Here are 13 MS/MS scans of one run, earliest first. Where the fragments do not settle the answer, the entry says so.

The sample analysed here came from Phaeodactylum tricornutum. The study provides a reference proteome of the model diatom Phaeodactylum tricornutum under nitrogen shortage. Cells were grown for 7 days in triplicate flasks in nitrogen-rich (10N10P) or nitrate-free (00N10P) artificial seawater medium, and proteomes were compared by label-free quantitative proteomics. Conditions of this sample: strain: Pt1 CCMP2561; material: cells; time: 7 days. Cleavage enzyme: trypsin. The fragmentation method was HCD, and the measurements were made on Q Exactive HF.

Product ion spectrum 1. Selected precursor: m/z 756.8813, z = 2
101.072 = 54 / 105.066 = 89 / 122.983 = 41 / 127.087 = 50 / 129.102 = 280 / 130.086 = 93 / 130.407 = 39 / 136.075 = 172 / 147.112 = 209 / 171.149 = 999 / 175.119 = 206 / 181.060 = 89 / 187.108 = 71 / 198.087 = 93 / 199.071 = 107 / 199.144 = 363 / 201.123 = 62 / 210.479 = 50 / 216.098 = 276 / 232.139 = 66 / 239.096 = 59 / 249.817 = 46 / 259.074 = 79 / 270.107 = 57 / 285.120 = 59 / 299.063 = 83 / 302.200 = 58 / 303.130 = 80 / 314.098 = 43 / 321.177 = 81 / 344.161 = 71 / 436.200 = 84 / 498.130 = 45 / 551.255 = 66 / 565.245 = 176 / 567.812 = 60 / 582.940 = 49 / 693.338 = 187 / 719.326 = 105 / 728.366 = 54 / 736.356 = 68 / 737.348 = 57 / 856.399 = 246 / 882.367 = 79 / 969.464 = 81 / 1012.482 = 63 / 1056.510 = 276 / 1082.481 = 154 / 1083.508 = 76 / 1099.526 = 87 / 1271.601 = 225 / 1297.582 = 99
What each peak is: 147.112 y1 +K | 321.177 y3 +SS | 436.200 y4 +D | 565.245 y5 +E | 693.338 y6 +K | 856.399 y7 +Y | 1056.510 y9 +SL | 1271.601 y11 +SQ | 129.102 y1-H2O | 130.086 y1-NH3 | 285.120 internal SQS-H2O | 303.130 internal SQS | 101.072 immonium Q | 136.075 immonium Y
Top hit: (+43.01)-VVSQSLYKEDSSK - 0.20; or VVSQSLYK(+43.01)EDSSK - 0.20
Positional isomers that this scan does not fully resolve.

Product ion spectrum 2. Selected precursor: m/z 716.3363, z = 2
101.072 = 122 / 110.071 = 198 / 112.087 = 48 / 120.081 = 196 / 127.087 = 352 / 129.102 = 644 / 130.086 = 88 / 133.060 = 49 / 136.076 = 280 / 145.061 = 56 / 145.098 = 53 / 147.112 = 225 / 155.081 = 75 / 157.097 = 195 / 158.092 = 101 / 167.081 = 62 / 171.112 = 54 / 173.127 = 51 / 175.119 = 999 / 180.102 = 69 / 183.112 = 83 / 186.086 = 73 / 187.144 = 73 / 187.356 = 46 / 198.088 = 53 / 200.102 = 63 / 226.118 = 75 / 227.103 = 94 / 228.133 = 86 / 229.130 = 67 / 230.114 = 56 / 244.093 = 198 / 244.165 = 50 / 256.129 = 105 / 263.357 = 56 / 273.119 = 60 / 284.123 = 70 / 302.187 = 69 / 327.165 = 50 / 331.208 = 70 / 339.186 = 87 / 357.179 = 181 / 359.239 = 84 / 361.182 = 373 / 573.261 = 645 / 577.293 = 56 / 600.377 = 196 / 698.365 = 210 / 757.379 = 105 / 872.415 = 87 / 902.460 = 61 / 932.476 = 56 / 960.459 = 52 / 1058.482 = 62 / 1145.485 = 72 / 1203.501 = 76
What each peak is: 175.119 y1 +R | 361.182 y3 +GE | 573.261 y5 +PD | 757.379 y7 +AL | 872.415 y8 +D | 1058.482 y10 +GE | 1145.485 y11 +S | 157.097 b2 +GV | 228.133 b3 +A | 158.092 y1-NH3 | 129.102 a2 | 145.061 internal GS | 171.112 internal VA | 273.119 internal AGSG | 112.087 immonium R-NH3
Top hit: GVAGSGEDALPDGER with an M+2 precursor - 0.99

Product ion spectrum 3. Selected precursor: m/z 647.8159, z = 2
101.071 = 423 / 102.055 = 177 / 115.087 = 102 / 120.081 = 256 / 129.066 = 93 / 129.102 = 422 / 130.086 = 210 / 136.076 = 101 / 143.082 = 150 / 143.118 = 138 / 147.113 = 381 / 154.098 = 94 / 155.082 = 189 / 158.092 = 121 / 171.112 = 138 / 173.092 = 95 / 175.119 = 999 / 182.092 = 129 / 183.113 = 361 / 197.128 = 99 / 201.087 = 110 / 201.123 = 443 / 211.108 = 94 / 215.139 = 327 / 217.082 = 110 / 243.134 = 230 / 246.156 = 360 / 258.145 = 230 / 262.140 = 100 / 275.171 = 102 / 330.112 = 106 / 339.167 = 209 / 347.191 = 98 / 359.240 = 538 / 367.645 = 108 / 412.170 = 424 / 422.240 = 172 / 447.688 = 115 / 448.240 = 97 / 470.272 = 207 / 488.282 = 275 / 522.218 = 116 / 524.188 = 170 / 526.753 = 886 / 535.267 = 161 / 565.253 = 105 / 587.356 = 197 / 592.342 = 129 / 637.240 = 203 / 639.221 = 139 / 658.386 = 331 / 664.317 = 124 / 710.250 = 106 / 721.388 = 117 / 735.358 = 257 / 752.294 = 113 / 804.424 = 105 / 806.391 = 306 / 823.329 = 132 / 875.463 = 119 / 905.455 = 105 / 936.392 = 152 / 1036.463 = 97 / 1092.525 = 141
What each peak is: 175.119 y1 +R | 246.156 y2 +A | 359.240 y3 +I | 488.282 y4 +E | 587.356 y5 +V | 658.386 y6 +A | 526.753 y10(2+) | 243.134 b2 +IE | 522.218 b5 +AGE(+21.98) | 637.240 b6 +D | 936.392 b9 +AVE | 158.092 y1-NH3 | 470.272 y4-H2O | 215.139 a2 | 102.055 immonium E
Top hit: IEAGEDAVEIAR with a sodium ion in place of a proton (+21.982 Da) (unlocalised) - 0.90

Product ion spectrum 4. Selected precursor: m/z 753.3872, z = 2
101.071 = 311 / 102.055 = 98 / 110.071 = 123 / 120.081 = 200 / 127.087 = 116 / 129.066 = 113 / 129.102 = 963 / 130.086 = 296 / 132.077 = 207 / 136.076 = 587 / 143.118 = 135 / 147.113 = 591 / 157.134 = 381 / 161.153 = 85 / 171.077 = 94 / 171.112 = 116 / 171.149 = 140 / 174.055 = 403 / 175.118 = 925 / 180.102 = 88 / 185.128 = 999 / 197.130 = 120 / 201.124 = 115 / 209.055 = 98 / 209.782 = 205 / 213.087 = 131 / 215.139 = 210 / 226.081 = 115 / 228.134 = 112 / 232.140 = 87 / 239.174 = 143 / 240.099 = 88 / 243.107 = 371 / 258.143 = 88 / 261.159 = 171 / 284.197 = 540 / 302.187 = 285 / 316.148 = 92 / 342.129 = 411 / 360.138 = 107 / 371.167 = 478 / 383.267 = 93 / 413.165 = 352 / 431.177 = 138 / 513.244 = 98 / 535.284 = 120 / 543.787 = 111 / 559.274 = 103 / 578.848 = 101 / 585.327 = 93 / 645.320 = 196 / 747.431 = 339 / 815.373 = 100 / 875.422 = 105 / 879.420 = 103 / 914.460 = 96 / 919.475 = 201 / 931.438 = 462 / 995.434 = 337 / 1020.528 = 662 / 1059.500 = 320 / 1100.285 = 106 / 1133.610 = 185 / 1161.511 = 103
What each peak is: 175.118 y1 +R | 232.140 y2 +G | 535.284 y5 +TTT | 747.431 y7 +LV | 919.475 y9 +GD | 1020.528 y10 +T | 1133.610 y11 +I | 243.107 b2 +NQ | 371.167 b3 +Q | 226.081 b2-NH3 | 101.071 immonium Q
Top hit: NQQITGDLVTTTGR with an M+2 precursor - 0.90

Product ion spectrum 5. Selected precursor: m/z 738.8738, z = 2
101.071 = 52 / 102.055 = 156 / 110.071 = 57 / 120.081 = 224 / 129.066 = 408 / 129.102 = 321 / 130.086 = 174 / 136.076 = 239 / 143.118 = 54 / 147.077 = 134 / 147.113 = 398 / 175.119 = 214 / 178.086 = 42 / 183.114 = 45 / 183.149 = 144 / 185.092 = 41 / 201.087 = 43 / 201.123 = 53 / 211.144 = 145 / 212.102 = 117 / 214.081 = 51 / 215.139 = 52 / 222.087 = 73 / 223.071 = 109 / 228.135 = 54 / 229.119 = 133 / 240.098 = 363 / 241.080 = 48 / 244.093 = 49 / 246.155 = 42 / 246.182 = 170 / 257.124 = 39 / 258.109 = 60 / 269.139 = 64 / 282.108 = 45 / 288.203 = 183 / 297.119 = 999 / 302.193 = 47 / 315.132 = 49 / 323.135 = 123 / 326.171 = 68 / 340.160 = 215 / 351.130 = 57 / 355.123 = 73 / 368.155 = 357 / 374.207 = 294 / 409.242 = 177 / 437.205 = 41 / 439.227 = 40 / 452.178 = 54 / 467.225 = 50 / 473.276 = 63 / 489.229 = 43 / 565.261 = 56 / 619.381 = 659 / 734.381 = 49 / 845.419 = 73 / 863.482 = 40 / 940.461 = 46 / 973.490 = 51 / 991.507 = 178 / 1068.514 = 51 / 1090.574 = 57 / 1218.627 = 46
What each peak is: 147.113 y1 +K | 246.182 y2 +V | 409.242 y3 +Y | 619.381 y5 +PL | 991.507 y8 +EQD | 1090.574 y9 +V | 1218.627 y11 +GA | 258.109 b2 +EQ | 315.132 b3 +G | 129.102 y1-H2O | 130.086 y1-NH3 | 973.490 y8-H2O | 240.098 b2-H2O | 241.080 b2-NH3 | 297.119 b3-H2O | 368.155 b4-H2O | 467.225 b5-H2O | 102.055 a1 | 129.066 internal GA | 183.149 internal PL-CO | 201.123 internal VE-CO | 211.144 internal PL | 228.135 internal GAV | 229.119 internal VE | 244.093 internal QD | 257.124 internal QGA | 326.171 internal DPL | 374.207 internal PLY | 473.276 internal PLYV | 101.071 immonium Q | 136.076 immonium Y
Top hit: EQGAVEQDPLYVK with an M+1 precursor - 0.99

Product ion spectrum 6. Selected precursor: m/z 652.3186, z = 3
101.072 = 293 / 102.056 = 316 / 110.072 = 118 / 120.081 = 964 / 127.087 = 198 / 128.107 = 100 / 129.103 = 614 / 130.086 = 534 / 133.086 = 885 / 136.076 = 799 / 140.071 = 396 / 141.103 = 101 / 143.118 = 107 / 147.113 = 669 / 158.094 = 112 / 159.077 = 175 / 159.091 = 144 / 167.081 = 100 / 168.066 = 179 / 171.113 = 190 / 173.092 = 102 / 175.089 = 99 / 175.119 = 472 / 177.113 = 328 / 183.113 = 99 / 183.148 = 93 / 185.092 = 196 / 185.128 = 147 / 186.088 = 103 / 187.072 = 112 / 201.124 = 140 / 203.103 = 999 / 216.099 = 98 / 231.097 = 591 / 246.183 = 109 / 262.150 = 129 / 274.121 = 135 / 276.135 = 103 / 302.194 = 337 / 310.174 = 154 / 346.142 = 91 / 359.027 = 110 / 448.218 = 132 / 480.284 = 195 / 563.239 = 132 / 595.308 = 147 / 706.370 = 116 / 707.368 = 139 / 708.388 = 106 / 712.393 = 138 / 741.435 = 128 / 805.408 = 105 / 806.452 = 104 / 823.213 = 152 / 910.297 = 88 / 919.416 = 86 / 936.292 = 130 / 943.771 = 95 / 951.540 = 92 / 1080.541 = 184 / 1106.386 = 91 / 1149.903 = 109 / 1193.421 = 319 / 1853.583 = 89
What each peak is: 147.113 y1 +K | 246.183 y2 +V | 480.284 y4 +FS | 595.308 y5 +D | 708.388 y6 +I | 1080.541 y9 +EDK | 805.408 y14(2+) | 231.097 b2 +TE | 129.103 y1-H2O | 130.086 y1-NH3 | 203.103 a2 | 102.056 immonium E | 120.081 immonium F
Top hit: TENADTEIEDKIDFSVK with an M+1 precursor - 0.98

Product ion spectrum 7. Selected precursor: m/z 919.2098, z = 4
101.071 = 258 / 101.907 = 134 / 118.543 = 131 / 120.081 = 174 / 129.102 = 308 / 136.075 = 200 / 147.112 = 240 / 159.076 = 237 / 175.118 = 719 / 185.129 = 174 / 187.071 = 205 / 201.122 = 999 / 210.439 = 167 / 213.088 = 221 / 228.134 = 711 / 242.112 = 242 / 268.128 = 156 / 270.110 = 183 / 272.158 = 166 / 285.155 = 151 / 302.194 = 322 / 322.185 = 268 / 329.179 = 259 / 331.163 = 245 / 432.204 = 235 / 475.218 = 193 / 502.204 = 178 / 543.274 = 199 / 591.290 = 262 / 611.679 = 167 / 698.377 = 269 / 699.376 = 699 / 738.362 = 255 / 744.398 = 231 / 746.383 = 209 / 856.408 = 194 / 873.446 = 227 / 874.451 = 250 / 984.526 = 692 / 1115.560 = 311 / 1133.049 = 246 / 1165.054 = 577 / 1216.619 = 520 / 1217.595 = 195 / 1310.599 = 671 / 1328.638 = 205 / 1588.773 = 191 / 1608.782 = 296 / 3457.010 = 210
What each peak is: 175.118 y1 +R | 432.204 y3 +PC(+57.02) | 984.526 y9 | 1588.773 y14 | 1165.054 y22(2+) | 159.076 b2 +AS | 331.163 b4 +TA | 242.112 b3-H2O | 272.158 internal AVT | 329.179 internal EKA
Top hit: ASTAAVTSEAALSALPAGASNKDEM(+15.99)EKAPGSVIVPC(+57.02)R with an M+1 precursor - 0.60

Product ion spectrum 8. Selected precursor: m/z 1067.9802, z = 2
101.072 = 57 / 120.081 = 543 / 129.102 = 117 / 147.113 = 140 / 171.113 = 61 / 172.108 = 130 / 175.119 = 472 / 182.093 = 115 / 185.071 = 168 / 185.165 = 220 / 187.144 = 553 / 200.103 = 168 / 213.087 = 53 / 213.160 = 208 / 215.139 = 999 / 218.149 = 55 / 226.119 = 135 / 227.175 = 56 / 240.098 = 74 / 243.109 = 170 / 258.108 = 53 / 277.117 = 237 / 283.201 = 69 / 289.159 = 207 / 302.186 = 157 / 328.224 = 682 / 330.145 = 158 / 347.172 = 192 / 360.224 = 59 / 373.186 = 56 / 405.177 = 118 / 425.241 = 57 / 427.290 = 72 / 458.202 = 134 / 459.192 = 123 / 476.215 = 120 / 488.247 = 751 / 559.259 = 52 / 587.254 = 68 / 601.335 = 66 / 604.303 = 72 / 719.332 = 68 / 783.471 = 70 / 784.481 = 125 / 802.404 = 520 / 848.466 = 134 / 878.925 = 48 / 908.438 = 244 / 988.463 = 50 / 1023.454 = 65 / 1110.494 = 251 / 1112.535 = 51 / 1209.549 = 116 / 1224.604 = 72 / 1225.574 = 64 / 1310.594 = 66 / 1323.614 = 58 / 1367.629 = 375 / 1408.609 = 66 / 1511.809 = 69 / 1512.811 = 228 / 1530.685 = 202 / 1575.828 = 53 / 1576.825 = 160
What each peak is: 175.119 y1 +R | 488.247 y4 +PTD | 601.335 y5 +L | 908.438 y7 +C(+57.02)F | 1023.454 y8 +D | 1110.494 y9 +S | 1209.549 y10 +V | 1310.594 y11 +T | 1367.629 y12 +G | 1530.685 y13 +Y | 200.103 b2 +QA | 347.172 b3 +F | 476.215 b4 +E | 373.186 y3-H2O | 182.093 b2-H2O | 330.145 b3-NH3 | 458.202 b4-H2O | 459.192 b4-NH3 | 587.254 b5-NH3 | 101.072 a1 | 172.108 a2 | 240.098 internal EQ-H2O | 258.108 internal EQ | 277.117 internal FE | 405.177 internal FEQ | 120.081 immonium F
Top hit: QAFEQYGTVSDC(+57.02)FLPTDR with an M+1 precursor - 0.98

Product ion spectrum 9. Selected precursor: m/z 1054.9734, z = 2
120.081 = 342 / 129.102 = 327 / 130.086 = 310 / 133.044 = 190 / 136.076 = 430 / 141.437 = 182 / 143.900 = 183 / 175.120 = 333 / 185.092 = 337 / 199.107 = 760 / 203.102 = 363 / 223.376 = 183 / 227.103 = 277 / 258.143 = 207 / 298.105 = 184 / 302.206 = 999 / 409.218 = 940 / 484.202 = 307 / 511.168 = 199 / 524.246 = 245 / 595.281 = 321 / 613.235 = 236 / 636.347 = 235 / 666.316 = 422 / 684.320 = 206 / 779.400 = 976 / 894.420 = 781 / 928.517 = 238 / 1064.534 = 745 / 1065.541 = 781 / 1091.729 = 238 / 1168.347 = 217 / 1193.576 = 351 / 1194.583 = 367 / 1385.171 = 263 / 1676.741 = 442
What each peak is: 175.120 y1 +R | 409.218 y3 +FS | 524.246 y4 +D | 595.281 y5 +A | 666.316 y6 +A | 779.400 y7 +L | 894.420 y8 +D | 1064.534 y10 +GI | 1193.576 y11 +E | 203.102 b2 +TT | 185.092 b2-H2O | 199.107 internal PE-CO | 227.103 internal PE | 484.202 internal PEEQ | 120.081 immonium F | 1065.541 y10+i | 1194.583 y11+i
Top hit: TTNDPEEQEGIDLAADFSR with an M+1 precursor - 0.95; or TTN(+0.98)DPEEQEGIDLAADFSR - 0.05
The extra dalton could be deamidation or an isotope peak.

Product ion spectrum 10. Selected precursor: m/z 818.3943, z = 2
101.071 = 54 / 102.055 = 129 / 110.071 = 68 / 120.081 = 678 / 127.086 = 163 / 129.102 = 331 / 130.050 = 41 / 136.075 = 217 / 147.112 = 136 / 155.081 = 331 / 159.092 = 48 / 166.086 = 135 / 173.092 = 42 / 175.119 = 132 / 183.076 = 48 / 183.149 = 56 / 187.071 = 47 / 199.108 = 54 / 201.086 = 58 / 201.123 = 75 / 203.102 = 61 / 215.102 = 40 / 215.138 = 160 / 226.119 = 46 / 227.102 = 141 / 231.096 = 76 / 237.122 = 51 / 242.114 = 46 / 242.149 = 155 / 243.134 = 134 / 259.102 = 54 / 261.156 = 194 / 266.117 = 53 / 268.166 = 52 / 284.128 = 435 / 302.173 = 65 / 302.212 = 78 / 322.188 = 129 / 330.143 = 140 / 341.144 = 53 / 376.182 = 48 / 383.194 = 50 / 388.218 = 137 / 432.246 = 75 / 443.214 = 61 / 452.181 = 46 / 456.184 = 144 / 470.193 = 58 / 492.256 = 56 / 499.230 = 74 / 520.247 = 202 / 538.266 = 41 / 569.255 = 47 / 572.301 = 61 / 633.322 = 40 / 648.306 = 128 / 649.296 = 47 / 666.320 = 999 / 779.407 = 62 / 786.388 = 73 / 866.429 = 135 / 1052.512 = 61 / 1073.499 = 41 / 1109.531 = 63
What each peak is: 456.184 y4 | 666.320 y6 +PI | 779.407 y7 +I | 866.429 y8 +S | 1052.512 y9 +W | 1109.531 y10 +G | 243.134 b2 +IE | 130.050 y1-NH3 | 648.306 y6-H2O | 649.296 y6-NH3 | 215.138 a2 | 268.166 internal PIG | 341.144 internal GPEG | 383.194 internal PIGD | 520.247 internal PIGDH | 101.071 immonium Q | 102.055 immonium E | 110.071 immonium H | 159.092 immonium W
Top hit: IEGPEGWSIPIGDHQ with an M+1 precursor - 0.99

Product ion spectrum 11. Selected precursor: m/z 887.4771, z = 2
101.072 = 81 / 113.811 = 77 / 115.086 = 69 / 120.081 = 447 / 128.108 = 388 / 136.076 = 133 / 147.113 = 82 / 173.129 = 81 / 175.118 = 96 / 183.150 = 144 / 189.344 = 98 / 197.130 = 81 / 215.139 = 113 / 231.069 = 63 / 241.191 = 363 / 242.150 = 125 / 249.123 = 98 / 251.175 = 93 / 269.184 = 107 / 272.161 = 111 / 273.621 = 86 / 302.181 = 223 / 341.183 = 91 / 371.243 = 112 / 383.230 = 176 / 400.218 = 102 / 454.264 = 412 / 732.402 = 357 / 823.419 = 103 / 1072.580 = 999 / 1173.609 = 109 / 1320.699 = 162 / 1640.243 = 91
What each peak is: 175.118 y1 +R | 371.243 y3 +PV | 732.402 y6 +PTY | 1072.580 y10 | 1173.609 y11 +T | 1320.699 y12 +F | 269.184 b2 +(+42.01)-LL | 383.230 b4 +GG | 454.264 b5 +A | 251.175 b2-H2O | 128.108 a1 | 241.191 a2 | 197.130 internal VP | 249.123 internal FT | 341.183 internal PSGV | 120.081 immonium F | 136.076 immonium Y
Top hit: (+42.01)-LLGGAFTPSGVPTYPVR - 0.90

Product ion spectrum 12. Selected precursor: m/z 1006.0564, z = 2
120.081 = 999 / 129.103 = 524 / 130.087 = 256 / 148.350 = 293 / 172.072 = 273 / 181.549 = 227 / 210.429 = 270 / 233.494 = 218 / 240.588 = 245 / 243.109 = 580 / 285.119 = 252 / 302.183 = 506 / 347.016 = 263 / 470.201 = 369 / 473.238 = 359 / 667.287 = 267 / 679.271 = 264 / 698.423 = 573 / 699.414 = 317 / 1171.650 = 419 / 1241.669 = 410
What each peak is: 698.423 y7 | 1241.669 y12 | 172.072 b2 +NG | 243.109 b3 +A | 129.103 y1-H2O | 130.087 y1-NH3 | 473.238 internal PLFD | 120.081 immonium F
Top hit: NGAASVGLVAPLFDPVAVANK with an M+1 precursor - 0.60

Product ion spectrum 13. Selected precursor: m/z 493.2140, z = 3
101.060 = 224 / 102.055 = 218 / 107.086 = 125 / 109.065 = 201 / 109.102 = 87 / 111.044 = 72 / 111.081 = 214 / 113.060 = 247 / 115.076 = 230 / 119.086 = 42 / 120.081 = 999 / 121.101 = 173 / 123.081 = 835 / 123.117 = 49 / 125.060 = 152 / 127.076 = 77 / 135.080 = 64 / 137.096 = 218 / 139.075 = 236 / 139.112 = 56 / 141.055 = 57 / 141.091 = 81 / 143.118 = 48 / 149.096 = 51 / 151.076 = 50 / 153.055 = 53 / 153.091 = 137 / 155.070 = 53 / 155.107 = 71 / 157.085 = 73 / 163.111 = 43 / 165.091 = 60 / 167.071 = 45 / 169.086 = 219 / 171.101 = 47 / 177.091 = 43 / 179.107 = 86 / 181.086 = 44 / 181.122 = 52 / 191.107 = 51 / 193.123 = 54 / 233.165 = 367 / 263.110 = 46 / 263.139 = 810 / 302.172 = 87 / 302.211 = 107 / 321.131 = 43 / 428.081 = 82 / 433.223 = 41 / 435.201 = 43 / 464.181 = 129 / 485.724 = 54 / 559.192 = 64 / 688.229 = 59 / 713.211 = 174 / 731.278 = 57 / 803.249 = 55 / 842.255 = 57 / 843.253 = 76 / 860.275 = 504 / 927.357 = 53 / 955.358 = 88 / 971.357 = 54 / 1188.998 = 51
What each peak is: 263.139 y2 +PF | 688.229 b5 | 803.249 b6 +D | 860.275 b7 +G | 842.255 b7-H2O | 843.253 b7-NH3 | 955.358 b8-H2O | 233.165 a2 | 428.081 internal NC(+57.02)E(+23.96) | 102.055 immonium E | 120.081 immonium F
Top hit: FINC(+57.02)EDGLEIPF and an aluminium ion in place of three protons (+23.958 Da), position not fixed by the fragments - 0.40